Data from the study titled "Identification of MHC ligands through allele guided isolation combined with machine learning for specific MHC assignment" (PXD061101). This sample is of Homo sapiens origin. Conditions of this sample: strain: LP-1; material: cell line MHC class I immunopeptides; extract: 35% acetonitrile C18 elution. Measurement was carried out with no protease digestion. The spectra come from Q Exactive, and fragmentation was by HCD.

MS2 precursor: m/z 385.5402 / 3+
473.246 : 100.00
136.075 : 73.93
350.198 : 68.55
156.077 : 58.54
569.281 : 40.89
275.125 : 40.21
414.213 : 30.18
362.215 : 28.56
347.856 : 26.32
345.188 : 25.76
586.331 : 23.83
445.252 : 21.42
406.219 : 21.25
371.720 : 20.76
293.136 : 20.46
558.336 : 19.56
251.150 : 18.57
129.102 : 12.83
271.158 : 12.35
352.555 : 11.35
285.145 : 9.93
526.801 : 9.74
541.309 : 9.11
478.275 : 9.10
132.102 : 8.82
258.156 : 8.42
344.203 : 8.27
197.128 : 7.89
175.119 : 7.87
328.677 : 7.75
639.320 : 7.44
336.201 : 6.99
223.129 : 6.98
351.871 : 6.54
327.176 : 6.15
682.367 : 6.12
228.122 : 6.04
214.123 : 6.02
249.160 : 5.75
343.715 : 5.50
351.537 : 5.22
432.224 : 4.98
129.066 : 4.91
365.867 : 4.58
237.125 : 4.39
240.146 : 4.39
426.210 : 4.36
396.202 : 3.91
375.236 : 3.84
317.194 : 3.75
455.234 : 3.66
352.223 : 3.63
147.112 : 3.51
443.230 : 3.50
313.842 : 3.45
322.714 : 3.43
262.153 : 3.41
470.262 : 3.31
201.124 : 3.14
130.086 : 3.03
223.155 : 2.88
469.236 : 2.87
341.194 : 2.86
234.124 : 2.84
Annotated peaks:
y1 +H	156.077
y2 +H	293.136
y3 +L	406.219
y4 +Y	569.281
y4 2+	285.145
y5 +I	682.367
b2 +RT	258.156
b3 +S	345.188
b4 +Q	473.246
b4 2+	237.125
b5 +I	586.331
y2-H2O	275.125
b2-H2O	240.146
b3-H2O	327.176
b4-H2O	455.234
b4-H2O 2+	228.122
a3	317.194
a4	445.252
a5	558.336
int. LH-CO	223.155
int. LH	251.150
int. YLH	414.213
Y immonium	136.075
Proposed peptide: RTSQIYLHH (0.99)
Molecular formula: C51H79N17O14
Calculated monoisotopic mass: 1153.5992 Da
Bond coverage: 7 of 8
Observed mass: 1153.599 Da
Order not fixed by the main ion series: R1-T2